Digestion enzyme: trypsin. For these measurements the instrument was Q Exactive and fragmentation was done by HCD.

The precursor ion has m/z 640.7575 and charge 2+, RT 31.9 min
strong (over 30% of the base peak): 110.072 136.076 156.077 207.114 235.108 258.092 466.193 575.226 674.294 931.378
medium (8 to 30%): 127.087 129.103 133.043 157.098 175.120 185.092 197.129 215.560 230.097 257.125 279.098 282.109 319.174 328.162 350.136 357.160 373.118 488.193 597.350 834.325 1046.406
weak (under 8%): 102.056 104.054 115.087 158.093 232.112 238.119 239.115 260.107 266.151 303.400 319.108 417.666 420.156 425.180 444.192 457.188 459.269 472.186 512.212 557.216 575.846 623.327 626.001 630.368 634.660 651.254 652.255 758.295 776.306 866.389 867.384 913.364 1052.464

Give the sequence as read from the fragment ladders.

The uncharged mass of the precursor at m/z 640.7575 (2+) is 1279.500 Da.

y-ion series, C-terminus onward, starting at 19.018 (water plus a proton):
y1 156.077: +137.059 = H
y2 257.125: +101.048 = T
y3 328.162: +71.037 = A
y4 488.193: +160.031 = C(+57.02)
y5 575.226: +87.033 = S
y6 674.294: +99.068 = V
y7 834.325: +160.031 = C(+57.02)
y8 931.378: +97.053 = P
y9 1046.406: +115.028 = D
From the last y ion up to MH+: 234.10 = a gap consistent with A + Y, or F + S, or H + P

b series | from N-terminus | start H+ (1.007):
b2 235.108: +234.101 = a gap consistent with A + Y, or F + S, or H + P
b3 350.136: +115.028 = D

So far the sequence reads <234.101>DPC(+57.02)VSC(+57.02)ATH, with masses in place of the unread parts.

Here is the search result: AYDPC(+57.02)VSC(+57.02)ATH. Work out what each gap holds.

AY accounts for the 234.101 gap (calc. 234.100).
Calculated mass 1279.496 Da; observed 1279.500 Da.

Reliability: confident, 99%
What each peak is:
| m/z | ion |
|---|---|
| 207.114 | a2 |
| 466.193 | y8(2+) |
| 931.378 | y8 |
| 136.076 | immonium Y |
| 156.077 | y1 |
| 575.226 | y5 |
| 674.294 | y6 |
| 110.072 | immonium H |
| 235.108 | b2 |
| 258.092 | int. PC(+57.02) |
| 834.325 | y7 |
| 279.098 | int. YD |
| 350.136 | b3 |
| 257.125 | y2 |
| 357.160 | int. PC(+57.02)V |
| 230.097 | int. PC(+57.02)-CO |
| 488.193 | y4 |
| 1046.406 | y9 |
| 133.043 | immonium C(cam) |
| 373.118 | int. DPC(+57.02) |
| 328.162 | y3 |
| 557.216 | y5-H2O |
| 913.364 | y8-H2O |
| 444.192 | int. PC(+57.02)VS |
| 417.666 | y7(2+) |
| 232.112 | int. C(+57.02)V-CO |
| 457.188 | y8-H2O(2+) |
| 420.156 | int. SC(+57.02)AT |
| 472.186 | int. DPC(+57.02)V |
| 319.108 | int. SC(+57.02)A |
| 239.115 | y2-H2O |
| 260.107 | int. C(+57.02)V |